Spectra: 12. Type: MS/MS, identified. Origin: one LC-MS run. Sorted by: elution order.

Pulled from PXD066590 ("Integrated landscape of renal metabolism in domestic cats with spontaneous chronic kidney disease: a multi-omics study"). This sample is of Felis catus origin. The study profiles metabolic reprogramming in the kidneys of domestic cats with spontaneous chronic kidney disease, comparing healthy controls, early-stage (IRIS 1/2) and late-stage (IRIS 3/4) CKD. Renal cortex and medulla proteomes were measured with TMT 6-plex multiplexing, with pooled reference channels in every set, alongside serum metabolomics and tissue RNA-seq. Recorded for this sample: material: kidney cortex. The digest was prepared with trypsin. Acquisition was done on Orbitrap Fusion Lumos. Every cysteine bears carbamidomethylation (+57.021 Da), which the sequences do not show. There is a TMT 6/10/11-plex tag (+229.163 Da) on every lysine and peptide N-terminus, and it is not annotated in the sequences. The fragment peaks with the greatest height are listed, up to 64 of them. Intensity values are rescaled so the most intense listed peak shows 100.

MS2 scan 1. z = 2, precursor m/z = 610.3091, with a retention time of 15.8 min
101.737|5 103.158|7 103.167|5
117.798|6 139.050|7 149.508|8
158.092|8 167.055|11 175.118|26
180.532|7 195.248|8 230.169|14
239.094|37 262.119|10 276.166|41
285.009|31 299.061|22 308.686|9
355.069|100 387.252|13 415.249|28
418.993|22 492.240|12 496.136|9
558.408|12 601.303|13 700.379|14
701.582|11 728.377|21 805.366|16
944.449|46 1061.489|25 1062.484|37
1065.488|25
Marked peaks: 175.118 = y1, 276.166 = y2, 492.240 = y4, 805.366 = y7, 415.249 = b2, 728.377 = b5, 944.449 = b7, 158.092 = y1-NH3, 387.252 = a2, 700.379 = a5, 601.303 = precursor-H2O^2, 230.169 = tag ion
Candidate: GQPSESETR
How sure: 98%
Monoisotopic mass: 1218.6043 Da
Error: -0.6 ppm
Share of listed intensity explained: 38%
Bonds covered: 4 of 8

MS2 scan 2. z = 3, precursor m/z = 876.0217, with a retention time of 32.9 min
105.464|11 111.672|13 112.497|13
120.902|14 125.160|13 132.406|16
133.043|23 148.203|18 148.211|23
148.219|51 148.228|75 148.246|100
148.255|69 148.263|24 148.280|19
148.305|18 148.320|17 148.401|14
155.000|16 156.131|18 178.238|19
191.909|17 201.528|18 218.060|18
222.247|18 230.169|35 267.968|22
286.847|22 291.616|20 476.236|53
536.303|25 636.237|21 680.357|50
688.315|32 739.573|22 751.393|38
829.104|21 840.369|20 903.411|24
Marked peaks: 536.303 = y2, 680.357 = y4, 751.393 = y5, 476.236 = b2, 688.315 = b4, 133.043 = imm. C(cam), 230.169 = tag ion
Candidate: MDPDCSCATGGSCSCAGSCK
How sure: 90%
Monoisotopic mass: 2625.0462 Da
Error: -1.1 ppm
Share of listed intensity explained: 24%
Bonds covered: 5 of 19

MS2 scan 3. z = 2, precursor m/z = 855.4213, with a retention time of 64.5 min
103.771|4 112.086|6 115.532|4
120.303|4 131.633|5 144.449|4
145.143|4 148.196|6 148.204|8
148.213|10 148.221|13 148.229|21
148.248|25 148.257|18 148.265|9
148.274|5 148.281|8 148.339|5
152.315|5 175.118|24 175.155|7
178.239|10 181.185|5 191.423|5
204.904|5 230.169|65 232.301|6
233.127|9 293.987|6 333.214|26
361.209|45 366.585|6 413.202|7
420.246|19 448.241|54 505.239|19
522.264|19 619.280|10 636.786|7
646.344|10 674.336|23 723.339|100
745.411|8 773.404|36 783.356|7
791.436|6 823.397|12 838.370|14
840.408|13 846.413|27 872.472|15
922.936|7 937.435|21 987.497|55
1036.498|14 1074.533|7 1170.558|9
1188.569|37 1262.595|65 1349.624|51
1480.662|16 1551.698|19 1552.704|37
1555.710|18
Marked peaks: 175.118 = y1, 522.264 = y4, 723.339 = y6, 838.370 = y7, 937.435 = y8, 1036.498 = y9, 1262.595 = y11, 1349.624 = y12, 361.209 = b1, 448.241 = b2, 674.336 = b4, 773.404 = b5, 872.472 = b6, 987.497 = b7, 1074.533 = b8, 1188.569 = b9, 505.239 = y4-NH3, 619.280 = y5-NH3, 1170.558 = b9-H2O, 333.214 = a1, 420.246 = a2, 646.344 = a4, 745.411 = a5, 846.413 = precursor-H2O^2, 413.202 = internal SPEV, 112.086 = imm. R-NH3, 230.169 = tag ion
Candidate: MSPEVVDSNPYSR
How sure: 99%
Monoisotopic mass: 1708.8293 Da
Error: -0.7 ppm
Share of listed intensity explained: 69%
Bonds covered: 9 of 12

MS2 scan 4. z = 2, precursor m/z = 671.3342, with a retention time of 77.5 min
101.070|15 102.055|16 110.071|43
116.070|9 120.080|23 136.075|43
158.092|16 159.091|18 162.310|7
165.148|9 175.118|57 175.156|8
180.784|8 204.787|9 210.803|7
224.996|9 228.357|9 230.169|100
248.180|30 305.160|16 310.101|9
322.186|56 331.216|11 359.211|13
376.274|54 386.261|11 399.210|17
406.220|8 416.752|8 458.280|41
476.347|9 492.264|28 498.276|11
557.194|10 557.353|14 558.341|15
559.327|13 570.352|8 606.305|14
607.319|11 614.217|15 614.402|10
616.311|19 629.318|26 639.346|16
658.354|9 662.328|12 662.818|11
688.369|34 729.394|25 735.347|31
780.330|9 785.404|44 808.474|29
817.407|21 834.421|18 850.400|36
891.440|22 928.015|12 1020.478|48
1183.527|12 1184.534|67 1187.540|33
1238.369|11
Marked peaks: 175.118 = y1, 322.186 = y2, 607.319 = y5, 850.400 = y7, 492.264 = b2, 606.305 = b3, 735.347 = b4, 834.421 = b5, 891.440 = b6, 1020.478 = b7, 158.092 = y1-NH3, 305.160 = y2-NH3, 662.328 = precursor-H2O^2, 662.818 = precursor-NH3^2, 102.055 = imm. E, 120.080 = imm. F, 230.169 = tag ion
Candidate: FDNEVGEFR
How sure: 99%
Monoisotopic mass: 1340.6564 Da
Error: -1.9 ppm
Share of listed intensity explained: 37%
Bonds covered: 7 of 8

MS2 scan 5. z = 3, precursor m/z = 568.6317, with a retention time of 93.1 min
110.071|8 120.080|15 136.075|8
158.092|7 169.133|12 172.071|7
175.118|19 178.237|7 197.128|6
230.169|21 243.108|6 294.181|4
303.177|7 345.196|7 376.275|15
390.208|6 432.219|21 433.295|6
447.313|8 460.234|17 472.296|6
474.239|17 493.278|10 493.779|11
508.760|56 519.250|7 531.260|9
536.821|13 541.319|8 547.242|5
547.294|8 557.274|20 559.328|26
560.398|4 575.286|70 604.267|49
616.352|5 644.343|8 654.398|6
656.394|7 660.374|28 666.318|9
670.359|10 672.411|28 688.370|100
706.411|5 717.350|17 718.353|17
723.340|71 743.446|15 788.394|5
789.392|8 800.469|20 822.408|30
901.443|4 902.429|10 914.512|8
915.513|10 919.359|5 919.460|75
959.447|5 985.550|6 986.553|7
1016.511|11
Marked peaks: 175.118 = y1, 390.208 = y3, 519.250 = y4, 666.318 = y5, 723.340 = y6, 822.408 = y7, 919.460 = y8, 460.234 = y8^2, 1016.511 = y9, 508.760 = y9^2, 345.196 = b1, 474.239 = b2, 575.286 = b3, 688.370 = b4, 158.092 = y1-NH3, 901.443 = y8-H2O, 902.429 = y8-NH3, 557.274 = b3-H2O, 670.359 = b4-H2O, 547.294 = a3, 660.374 = a4, 169.133 = internal PV-CO, 197.128 = internal PV, 294.181 = internal PPV, 120.080 = imm. F, 230.169 = tag ion
Candidate: DETLPPVGFEQSR
How sure: 99%
Monoisotopic mass: 1702.8729 Da
Error: +0.2 ppm
Share of listed intensity explained: 61%
Bonds covered: 11 of 12

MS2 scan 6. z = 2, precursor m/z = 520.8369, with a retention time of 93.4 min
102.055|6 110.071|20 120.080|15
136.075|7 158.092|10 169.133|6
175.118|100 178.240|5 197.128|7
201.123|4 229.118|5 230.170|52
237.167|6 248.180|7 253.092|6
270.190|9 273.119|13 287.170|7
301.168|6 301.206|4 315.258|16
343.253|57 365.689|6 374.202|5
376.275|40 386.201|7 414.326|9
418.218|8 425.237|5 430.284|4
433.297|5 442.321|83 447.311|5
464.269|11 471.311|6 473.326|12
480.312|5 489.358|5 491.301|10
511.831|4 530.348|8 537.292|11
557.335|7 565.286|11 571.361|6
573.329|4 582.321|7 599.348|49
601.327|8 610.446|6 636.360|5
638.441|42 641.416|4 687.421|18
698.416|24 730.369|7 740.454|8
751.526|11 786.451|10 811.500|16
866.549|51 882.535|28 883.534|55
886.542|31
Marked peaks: 175.118 = y1, 599.348 = y5, 698.416 = y6, 343.253 = b1, 442.321 = b2, 638.441 = b4, 751.526 = b5, 866.549 = b6, 158.092 = y1-NH3, 273.119 = y2-NH3, 386.201 = y3-NH3, 582.321 = y5-NH3, 315.258 = a1, 414.326 = a2, 610.446 = a4, 511.831 = precursor-H2O^2, 169.133 = internal VP-CO, 197.128 = internal VP, 201.123 = internal LD-CO, 229.118 = internal LD, 425.237 = internal PVLD, 230.170 = tag ion
Candidate: LVPVLDR
How sure: 95%
Monoisotopic mass: 1039.6593 Da
Error: -0.0 ppm
Share of listed intensity explained: 55%
Bonds covered: 5 of 6

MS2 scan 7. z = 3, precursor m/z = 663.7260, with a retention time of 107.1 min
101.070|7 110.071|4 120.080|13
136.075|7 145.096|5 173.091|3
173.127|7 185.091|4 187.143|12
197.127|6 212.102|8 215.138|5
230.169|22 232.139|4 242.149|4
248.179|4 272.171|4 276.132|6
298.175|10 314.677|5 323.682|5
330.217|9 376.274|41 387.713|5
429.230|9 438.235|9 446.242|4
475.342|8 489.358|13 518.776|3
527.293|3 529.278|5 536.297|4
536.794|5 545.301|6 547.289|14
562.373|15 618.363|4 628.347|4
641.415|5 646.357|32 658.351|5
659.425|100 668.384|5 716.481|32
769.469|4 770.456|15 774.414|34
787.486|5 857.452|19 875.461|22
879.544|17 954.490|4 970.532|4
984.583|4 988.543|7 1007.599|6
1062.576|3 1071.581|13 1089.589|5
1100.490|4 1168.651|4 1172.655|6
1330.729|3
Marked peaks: 376.274 = y1, 475.342 = y2, 562.373 = y3, 659.425 = y4, 330.217 = y4^2, 787.486 = y5, 446.242 = b2, 547.289 = b3, 646.357 = b4, 774.414 = b5, 875.461 = b6, 988.543 = b7, 1089.589 = b8, 1330.729 = b10, 641.415 = y4-H2O, 769.469 = y5-H2O, 770.456 = y5-NH3, 984.583 = y7-NH3, 529.278 = b3-H2O, 628.347 = b4-H2O, 857.452 = b6-H2O, 970.532 = b7-H2O, 1071.581 = b8-H2O, 618.363 = a4, 185.091 = internal PS, 187.143 = internal TL-CO, 197.127 = internal TL-H2O, 215.138 = internal TL, 242.149 = internal LQ, 101.070 = imm. Q, 230.169 = tag ion
Candidate: DTTVQTLTLQPSVK
How sure: 99%
Monoisotopic mass: 1988.1560 Da
Error: +0.1 ppm
Share of listed intensity explained: 66%
Bonds covered: 12 of 13

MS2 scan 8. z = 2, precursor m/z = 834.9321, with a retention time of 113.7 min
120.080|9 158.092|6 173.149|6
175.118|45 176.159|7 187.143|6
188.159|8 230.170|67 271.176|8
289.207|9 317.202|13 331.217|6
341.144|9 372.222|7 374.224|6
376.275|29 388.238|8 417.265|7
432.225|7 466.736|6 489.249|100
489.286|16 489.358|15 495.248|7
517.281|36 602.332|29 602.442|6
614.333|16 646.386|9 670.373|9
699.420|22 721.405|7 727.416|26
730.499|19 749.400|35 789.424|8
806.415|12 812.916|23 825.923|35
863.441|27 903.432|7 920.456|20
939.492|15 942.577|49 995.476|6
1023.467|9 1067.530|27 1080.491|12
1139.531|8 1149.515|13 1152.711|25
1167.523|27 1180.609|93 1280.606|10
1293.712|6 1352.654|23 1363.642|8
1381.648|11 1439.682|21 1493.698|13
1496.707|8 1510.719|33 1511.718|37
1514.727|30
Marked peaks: 175.118 = y1, 646.386 = y6, 806.415 = y7, 920.456 = y8, 1067.530 = y9, 1180.609 = y10, 1352.654 = y12, 317.202 = b1, 374.224 = b2, 489.249 = b3, 602.332 = b4, 749.400 = b5, 863.441 = b6, 1023.467 = b7, 1080.491 = b8, 1167.523 = b9, 1280.606 = b10, 1381.648 = b11, 158.092 = y1-NH3, 271.176 = y2-NH3, 372.222 = y3-NH3, 903.432 = y8-NH3, 1149.515 = b9-H2O, 1363.642 = b11-H2O, 289.207 = a1, 721.405 = a5, 995.476 = a7, 1139.531 = a9, 825.923 = precursor-H2O^2, 120.080 = imm. F, 230.170 = tag ion
Candidate: SGDLFNCGSLTIR
How sure: 99%
Monoisotopic mass: 1667.8504 Da
Error: -0.4 ppm
Share of listed intensity explained: 56%
Bonds covered: 12 of 12
Looks chimeric with: TGEPIPDQLLK (2+), giving 376.275 = y1, 388.238 = b2, 489.358 = y2, 517.281 = b3, 602.442 = y3, 614.333 = b4, 727.416 = b5, 730.499 = y4, 939.492 = b7, 942.577 = y6, 1152.711 = y8, 1293.712 = b10

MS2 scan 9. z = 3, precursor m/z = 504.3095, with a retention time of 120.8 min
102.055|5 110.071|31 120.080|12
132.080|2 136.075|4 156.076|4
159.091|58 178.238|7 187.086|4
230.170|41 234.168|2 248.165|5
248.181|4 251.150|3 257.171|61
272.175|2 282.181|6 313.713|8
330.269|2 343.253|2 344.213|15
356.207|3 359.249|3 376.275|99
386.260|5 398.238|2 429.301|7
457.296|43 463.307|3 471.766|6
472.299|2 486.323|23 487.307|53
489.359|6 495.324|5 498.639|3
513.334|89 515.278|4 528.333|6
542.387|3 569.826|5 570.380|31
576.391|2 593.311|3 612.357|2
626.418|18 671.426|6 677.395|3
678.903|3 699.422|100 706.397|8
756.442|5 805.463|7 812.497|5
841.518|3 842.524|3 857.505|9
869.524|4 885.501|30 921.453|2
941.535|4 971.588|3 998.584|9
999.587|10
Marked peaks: 376.275 = y1, 513.334 = y2, 257.171 = y2^2, 626.418 = y3, 313.713 = y3^2, 812.497 = y4, 941.535 = y5, 344.213 = b1, 457.296 = b2, 570.380 = b3, 699.422 = b4, 885.501 = b5, 998.584 = b6, 359.249 = y1-NH3, 495.324 = y2-H2O, 398.238 = y4-NH3^2, 429.301 = a2, 542.387 = a3, 671.426 = a4, 857.505 = a5, 251.150 = internal LH, 102.055 = imm. E, 110.071 = imm. H, 159.091 = imm. W, 230.170 = tag ion, 999.587 = b6 13C
Candidate: NLIEWLHK
How sure: 99%
Monoisotopic mass: 1509.9073 Da
Error: -0.4 ppm
Share of listed intensity explained: 76%
Bonds covered: 7 of 7

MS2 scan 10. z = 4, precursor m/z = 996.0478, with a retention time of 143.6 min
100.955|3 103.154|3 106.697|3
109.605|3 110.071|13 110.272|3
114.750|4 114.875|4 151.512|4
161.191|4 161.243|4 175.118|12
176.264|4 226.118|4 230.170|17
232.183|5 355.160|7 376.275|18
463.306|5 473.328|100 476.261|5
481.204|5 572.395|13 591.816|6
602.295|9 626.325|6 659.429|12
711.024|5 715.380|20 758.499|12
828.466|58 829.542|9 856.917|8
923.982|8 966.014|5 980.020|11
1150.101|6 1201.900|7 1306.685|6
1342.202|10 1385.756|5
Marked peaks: 376.275 = y1, 473.328 = y2, 572.395 = y3, 659.429 = y4, 758.499 = y5, 829.542 = y6, 602.295 = b4, 715.380 = b5, 828.466 = b6, 980.020 = b17^2, 226.118 = internal PQ, 355.160 = internal PQE, 476.261 = internal HLPQ, 110.071 = imm. H, 230.170 = tag ion
Candidate: GGEELLPQESTPVAAHLPQNLEAAAATQVAVSVPK
How sure: 90%
Monoisotopic mass: 3980.1624 Da
Error: -0.1 ppm
Share of listed intensity explained: 70%
Bonds covered: 10 of 34

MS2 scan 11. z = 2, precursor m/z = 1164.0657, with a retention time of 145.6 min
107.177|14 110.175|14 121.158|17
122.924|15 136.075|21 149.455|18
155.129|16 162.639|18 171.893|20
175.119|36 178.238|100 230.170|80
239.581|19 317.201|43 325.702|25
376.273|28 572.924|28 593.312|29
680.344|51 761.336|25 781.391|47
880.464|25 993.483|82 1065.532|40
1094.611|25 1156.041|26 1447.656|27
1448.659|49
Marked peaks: 175.119 = y1, 993.483 = y7, 1447.656 = y12, 317.201 = b1, 593.312 = b3, 680.344 = b4, 781.391 = b5, 880.464 = b6, 1065.532 = b8, 136.075 = imm. Y, 230.170 = tag ion
Candidate: SFESTVGQGPDTYIYMFR
How sure: 90%
Monoisotopic mass: 2326.1143 Da
Error: +1.1 ppm
Share of listed intensity explained: 51%
Bonds covered: 8 of 17

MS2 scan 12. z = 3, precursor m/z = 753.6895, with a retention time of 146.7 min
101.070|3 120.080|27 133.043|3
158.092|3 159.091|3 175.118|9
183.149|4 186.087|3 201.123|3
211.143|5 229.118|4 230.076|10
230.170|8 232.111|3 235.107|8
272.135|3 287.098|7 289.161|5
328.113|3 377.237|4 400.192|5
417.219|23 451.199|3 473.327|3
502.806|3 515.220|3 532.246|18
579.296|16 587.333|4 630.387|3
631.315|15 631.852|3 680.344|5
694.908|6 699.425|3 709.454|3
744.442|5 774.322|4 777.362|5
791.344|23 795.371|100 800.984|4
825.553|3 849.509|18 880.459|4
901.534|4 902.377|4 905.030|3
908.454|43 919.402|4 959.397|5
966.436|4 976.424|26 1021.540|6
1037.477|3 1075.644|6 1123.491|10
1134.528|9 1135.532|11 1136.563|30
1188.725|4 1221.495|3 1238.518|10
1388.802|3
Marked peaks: 175.118 = y1, 289.161 = y2, 417.219 = y3, 532.246 = y4, 631.315 = y5, 791.344 = y6, 919.402 = y7, 976.424 = y8, 1123.491 = y9, 1238.518 = y10, 377.237 = b1, 579.296 = b3, 680.344 = b4, 795.371 = b5, 908.454 = b6, 1021.540 = b7, 1136.563 = b8, 158.092 = y1-NH3, 272.135 = y2-NH3, 400.192 = y3-NH3, 515.220 = y4-NH3, 774.322 = y6-NH3, 902.377 = y7-NH3, 451.199 = y7-H2O^2, 959.397 = y8-NH3, 1221.495 = y10-NH3, 777.362 = b5-H2O, 880.459 = a6, 186.087 = internal GQ, 201.123 = internal DL-CO, 229.118 = internal DL, 101.070 = imm. Q, 120.080 = imm. F, 133.043 = imm. C(cam), 230.170 = tag ion
Candidate: FSDTDLLDFGQCVDQNR
How sure: 99%
Monoisotopic mass: 2258.0477 Da
Error: -0.4 ppm
Share of listed intensity explained: 75%
Bonds covered: 15 of 16